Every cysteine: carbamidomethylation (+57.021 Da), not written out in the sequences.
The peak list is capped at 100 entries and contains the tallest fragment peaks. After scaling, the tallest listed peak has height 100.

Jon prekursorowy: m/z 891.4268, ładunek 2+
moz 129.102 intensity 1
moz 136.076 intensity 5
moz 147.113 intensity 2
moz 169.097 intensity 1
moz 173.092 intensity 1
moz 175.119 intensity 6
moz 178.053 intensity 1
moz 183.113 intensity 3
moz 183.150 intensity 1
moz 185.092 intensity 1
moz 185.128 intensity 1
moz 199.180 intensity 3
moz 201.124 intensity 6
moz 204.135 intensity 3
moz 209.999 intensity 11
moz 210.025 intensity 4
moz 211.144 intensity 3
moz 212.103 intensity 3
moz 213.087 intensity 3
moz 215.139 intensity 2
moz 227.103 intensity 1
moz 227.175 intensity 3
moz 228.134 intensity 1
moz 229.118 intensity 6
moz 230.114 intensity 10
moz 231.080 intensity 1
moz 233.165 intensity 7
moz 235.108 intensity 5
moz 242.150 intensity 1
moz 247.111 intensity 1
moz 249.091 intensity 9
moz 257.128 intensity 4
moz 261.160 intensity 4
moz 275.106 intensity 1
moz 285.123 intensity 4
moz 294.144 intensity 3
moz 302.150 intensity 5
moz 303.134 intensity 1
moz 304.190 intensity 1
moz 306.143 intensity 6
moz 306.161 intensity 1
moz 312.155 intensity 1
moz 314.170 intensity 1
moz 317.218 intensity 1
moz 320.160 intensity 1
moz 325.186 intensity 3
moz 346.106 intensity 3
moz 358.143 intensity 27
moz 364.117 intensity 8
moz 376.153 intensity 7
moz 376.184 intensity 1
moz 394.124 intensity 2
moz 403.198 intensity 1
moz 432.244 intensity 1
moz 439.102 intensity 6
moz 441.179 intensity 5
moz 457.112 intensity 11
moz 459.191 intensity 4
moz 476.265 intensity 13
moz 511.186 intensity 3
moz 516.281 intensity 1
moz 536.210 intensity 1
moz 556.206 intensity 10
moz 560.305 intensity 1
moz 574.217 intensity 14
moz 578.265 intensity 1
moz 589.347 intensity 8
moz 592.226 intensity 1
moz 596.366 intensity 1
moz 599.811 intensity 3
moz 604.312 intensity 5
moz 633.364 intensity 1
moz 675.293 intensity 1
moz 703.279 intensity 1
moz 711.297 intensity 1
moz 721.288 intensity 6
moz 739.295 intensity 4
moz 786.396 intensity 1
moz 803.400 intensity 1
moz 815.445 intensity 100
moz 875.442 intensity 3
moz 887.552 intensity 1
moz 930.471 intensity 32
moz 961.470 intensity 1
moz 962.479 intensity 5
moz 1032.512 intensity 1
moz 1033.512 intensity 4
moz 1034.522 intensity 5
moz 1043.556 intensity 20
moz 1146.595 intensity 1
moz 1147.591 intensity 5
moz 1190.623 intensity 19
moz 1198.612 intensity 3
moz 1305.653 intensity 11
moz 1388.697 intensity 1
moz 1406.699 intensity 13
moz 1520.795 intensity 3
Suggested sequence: EVM[Oxidation]TDFLDPEIGLMR (99%)
Modifications: oxidation on M3
Monoisotopic mass: 1780.8376 Da
Mass error: +0.8 ppm
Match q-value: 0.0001
Species: Synechocystis sp.
Identified fragments: {"y1": 175.119, "y2": 306.161, "y4": 476.265, "y5": 589.347, "y7": 815.445, "y8": 930.471, "y9": 1043.556, "y10": 1190.623, "y11": 1305.653, "y12": 1406.699, "b2": 229.118, "b3": 376.153, "b5": 592.226, "b6": 739.295, "y12-H2O": 1388.697, "b3-CH4SO": 312.155, "b3-H2O": 358.143, "b4-H2O": 459.191, "b5-H2O": 574.217, "b6-CH4SO": 675.293, "b6-H2O": 721.288, "a2": 201.124, "a6": 711.297, "internal DP-CO": 185.092, "internal DP": 213.087, "internal PE": 227.103, "internal M[Oxidation]T-H2O": 231.080, "internal FL-CO": 233.165, "internal VM[Oxidation]": 247.111, "internal M[Oxidation]T": 249.091, "internal FL": 261.160, "internal M[Oxidation]TD-H2O": 346.106, "internal M[Oxidation]TD": 364.117, "internal DFL": 376.184, "internal M[Oxidation]TDF": 511.186}

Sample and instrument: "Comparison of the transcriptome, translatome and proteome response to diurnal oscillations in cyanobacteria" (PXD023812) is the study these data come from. Biological source: Synechocystis sp. PCC 6803 substr. GT-I. Sample details: strain: PCC 6803 substrain GT-I; material: cells; medium: BG-11; setting: turbidostat photobioreactor, artificial day-night light regime, 7% CO2. Digestion protease: trypsin. Fragmentation by HCD; spectra measured on Q Exactive HF.